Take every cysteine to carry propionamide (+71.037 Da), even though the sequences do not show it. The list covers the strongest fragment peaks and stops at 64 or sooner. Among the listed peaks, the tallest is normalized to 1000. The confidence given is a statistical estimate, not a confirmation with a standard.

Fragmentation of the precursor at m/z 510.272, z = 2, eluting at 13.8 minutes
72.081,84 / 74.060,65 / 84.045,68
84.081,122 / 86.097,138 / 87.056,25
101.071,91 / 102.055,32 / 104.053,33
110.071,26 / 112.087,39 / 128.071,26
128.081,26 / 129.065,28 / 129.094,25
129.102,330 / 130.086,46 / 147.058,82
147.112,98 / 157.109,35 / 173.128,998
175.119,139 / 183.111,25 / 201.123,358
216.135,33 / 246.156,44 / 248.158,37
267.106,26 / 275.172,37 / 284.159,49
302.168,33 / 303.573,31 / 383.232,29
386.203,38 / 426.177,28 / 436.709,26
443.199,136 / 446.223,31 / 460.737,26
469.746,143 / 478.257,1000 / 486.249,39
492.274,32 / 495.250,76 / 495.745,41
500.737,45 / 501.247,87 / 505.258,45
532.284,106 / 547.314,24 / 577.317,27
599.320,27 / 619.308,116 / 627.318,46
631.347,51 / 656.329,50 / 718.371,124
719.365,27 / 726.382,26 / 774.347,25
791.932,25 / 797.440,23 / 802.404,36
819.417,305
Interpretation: TVTVNTEQK
Assignment confidence: very strong, 99%
Molecular formula: C42H74N12O17 | Bonds covered: 6 of 8 | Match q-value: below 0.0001 | Protein's organism: Bos taurus | Measured neutral mass: 1018.529 Da
Fragment annotation:
72.081: imm(V)
74.060: a1
84.045: imm(E-H2O)
84.081: imm(K-NH3)
87.056: imm(N)
101.071: imm(Q)
102.055: imm(E)
129.102: y1-H2O
130.086: y1-NH3
147.112: y1
173.128: a2
183.111: b2-H2O
201.123: b2
275.172: y2
284.159: b3-H2O
302.168: b3
383.232: b4-H2O
386.203: y3-H2O
505.258: y4
619.308: y5
718.371: y6
802.404: y7-NH3
819.417: y7

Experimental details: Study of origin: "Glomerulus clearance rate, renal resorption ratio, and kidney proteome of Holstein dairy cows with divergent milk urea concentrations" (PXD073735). Sample: Bos taurus. Conditions of this sample: strain: German Holstein; material: kidney cortex and medulla; medium: total mixed ration, 15% crude protein. Protein digestion was performed with trypsin. The instrument in this experiment was Q Exactive HF.